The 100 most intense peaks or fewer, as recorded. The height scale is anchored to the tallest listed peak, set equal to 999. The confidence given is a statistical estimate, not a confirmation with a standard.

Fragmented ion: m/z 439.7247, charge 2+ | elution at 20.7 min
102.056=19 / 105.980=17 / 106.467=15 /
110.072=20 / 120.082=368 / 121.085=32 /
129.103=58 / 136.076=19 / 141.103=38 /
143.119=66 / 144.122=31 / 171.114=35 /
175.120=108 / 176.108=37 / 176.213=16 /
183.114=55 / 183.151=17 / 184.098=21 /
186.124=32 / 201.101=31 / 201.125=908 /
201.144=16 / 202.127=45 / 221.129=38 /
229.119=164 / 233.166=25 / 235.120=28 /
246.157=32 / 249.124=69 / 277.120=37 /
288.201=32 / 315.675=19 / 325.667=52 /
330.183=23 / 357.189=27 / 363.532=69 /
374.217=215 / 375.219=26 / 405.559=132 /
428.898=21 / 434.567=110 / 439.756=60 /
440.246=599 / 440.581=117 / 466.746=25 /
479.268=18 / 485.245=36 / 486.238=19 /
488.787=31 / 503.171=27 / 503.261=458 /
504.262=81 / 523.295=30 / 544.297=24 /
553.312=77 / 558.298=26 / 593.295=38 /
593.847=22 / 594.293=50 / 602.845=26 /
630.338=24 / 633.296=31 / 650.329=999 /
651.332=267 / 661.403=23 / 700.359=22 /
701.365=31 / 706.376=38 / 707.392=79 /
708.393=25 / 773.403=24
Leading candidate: DLFEQAR
Conf.: confident
Calculated monoisotopic mass: 877.4294 Da | Bond coverage: 5 of 6 | From protein: ATP-dependent zinc metalloprotease FtsH (ftsH, A0A4P6HJ08) | Order taken from the database: D1-L2
Ion assignments: y1 at 175.120, y2 at 246.157, y3 at 374.217, y4 at 503.261, y5 at 650.329, y5++ at 325.667, b2 at 229.119, b5 at 633.296, y3-NH3 at 357.189, y4-H2O at 485.245, y4-NH3 at 486.238, a2 at 201.125, int. FE-CO at 249.124, int. FE at 277.120, E immonium at 102.056, F immonium at 120.082, F immonium 13C at 121.085, a2 13C at 202.127, y3 13C at 375.219, y4 13C at 504.262, y5 13C at 651.332

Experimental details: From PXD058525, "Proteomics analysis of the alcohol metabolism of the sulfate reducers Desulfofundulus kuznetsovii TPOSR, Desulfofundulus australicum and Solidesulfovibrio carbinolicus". The sample: material: cells; genotype: wild type; treatment: electron donor: ethanol; dose: 20 mM; medium: sulfate basal medium with cobalt and vitamin B12; time: mid-exponential phase. The peptides result from digestion with trypsin. Instrument: Orbitrap Exploris 480; fragmentation: HCD.